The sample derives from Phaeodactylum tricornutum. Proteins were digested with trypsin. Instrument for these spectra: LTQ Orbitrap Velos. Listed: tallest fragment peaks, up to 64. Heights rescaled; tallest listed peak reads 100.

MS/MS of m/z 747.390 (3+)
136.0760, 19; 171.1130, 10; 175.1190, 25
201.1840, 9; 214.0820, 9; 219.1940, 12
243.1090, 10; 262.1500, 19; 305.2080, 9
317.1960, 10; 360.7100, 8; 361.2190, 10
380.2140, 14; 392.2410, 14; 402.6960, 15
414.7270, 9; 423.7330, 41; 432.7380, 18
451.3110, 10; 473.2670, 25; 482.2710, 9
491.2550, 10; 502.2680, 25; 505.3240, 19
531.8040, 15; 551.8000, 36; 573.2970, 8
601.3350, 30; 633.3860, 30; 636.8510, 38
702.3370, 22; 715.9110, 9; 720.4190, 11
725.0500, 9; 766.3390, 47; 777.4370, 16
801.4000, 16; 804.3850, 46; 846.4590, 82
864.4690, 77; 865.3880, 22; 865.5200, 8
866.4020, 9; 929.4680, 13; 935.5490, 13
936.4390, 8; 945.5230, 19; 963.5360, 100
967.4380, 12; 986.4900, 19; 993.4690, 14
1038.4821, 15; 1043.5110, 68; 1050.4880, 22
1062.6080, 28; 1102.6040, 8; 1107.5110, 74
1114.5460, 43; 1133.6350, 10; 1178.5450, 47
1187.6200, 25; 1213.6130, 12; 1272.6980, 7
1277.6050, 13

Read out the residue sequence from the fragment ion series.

Precursor neutral mass is 2239.148 Da (m/z 747.390, charge state 3+).

The y-ion series, read from the C-terminus, with a start of 19.018 (water plus a proton):
y1 175.1190: +156.1012 = R
y2 262.1500: +87.0310 = S
y3 361.2190: +99.0690 = V
y ion 766.3390: +405.1200 = an unread stretch
y ion 936.4390: +170.1000 = a gap consistent with A + V, or G + L/I
y ion 993.4690: +57.0300 = G
y ion 1050.4880: +57.0190 = G
y ion 1107.5110: +57.0230 = G
y ion 1178.5450: +71.0340 = A
y ion 1277.6050: +99.0600 = V
End of the y ladder to MH+: 962.55 = an unread stretch

b ladder from the N-terminus, baseline proton = 1.007:
b1 392.2410: +391.2337 = S with the terminal +304.21
b2 505.3240: +113.0830 = L/I
b3 633.3860: +128.0620 = Q
b4 720.4190: +87.0330 = S
b5 777.4370: +57.0180 = G
b6 864.4690: +87.0320 = S
b7 963.5360: +99.0670 = V
b8 1062.6080: +99.0720 = V
b9 1133.6350: +71.0270 = A

From these steps alone: (+304.21)-SLQSGSVVAGGG<gap 170.1000><gap 405.1200>VSR. L stands for leucine or isoleucine, which have the same mass.

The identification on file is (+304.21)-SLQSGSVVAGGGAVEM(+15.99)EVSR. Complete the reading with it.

AV accounts for the 170.1000 gap (calc. 170.106).
EM(+15.99)E accounts for the 405.1200 gap (calc. 405.121).
Total: 2239.142 Da calculated, 2239.148 Da from the precursor.

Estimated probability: 99%
Marked peaks: internal-VA (171.1130), y1 (175.1190), internal-AGGG (243.1090), y2 (262.1500), y3 (361.2190), b1 (392.2410), b2 (505.3240), y5-CH4SO (573.2970), b3 (633.3860), y6-CH4SO (702.3370), b4 (720.4190), y6 (766.3390), b5 (777.4370), y17^2 (804.3850), b6-H2O (846.4590), b6 (864.4690), y9-CH4SO (929.4680), a7 (935.5490), y8 (936.4390), b7-H2O (945.5230), b7 (963.5360), y10-CH4SO (986.4900), y9 (993.4690), y11-CH4SO (1043.5110), y10 (1050.4880), b8 (1062.6080), y11 (1107.5110), y12-CH4SO (1114.5460), b9 (1133.6350), y12 (1178.5450), y13-CH4SO (1213.6130), y13 (1277.6050)